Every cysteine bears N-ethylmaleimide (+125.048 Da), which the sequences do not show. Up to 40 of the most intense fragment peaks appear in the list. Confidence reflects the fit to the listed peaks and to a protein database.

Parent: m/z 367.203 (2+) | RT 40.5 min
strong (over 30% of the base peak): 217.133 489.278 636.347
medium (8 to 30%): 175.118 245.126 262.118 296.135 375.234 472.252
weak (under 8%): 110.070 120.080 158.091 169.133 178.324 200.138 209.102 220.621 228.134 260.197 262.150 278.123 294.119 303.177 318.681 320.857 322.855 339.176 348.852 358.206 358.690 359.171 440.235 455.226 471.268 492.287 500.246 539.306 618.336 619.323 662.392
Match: PFGGISR (more likely than not, 75%)
Neutral mass: 732.391 Da
Peak assignments: 120.080 is F immonium, 158.091 is y1-17, 175.118 is y1, 217.133 is a2, 228.134 is int GGI, 245.126 is b2, 262.118 is int FGG, 262.150 is y2, 318.681 is y6^2, 358.206 is y3-17, 358.690 is precursor-17^2, 359.171 is b4, 375.234 is y3, 471.268 is y5-18, 472.252 is b5, 489.278 is y5, 618.336 is y6-18, 619.323 is y6-17, 636.347 is y6

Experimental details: Species listed for the study: Yarrowia lipolytica and Rhodotorula toruloides. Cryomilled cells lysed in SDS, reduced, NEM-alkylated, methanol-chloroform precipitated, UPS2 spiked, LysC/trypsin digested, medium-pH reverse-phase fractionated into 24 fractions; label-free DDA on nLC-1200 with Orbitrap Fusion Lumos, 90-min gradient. Conditions of this sample: strain: IFO0880; material: cells; method: label-free data-dependent acquisition, Orbitrap Fusion Lumos. Cleavage enzyme: trypsin. The peptide ions were fragmented by HCD.